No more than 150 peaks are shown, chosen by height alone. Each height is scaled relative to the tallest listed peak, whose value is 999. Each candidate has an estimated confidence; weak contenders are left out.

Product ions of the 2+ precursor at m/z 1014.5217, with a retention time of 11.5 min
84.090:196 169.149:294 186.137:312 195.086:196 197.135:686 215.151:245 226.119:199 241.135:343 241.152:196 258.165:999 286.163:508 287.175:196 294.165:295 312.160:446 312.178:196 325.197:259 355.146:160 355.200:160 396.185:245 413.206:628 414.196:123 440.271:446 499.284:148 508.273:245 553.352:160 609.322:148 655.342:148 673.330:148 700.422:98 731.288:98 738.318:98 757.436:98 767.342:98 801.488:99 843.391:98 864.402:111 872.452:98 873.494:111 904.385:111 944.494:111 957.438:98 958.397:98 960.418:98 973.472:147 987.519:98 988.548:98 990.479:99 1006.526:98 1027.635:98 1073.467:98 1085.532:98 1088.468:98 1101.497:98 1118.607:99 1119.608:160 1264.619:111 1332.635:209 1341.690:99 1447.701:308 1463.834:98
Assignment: WVVPVDTIMDATFIHGVK (60%)
Fragment ions: y13 1447.701; y5 553.352; y6 700.422; y9 987.519

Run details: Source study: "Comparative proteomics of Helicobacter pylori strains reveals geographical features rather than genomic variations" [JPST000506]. The digesting enzyme was trypsin.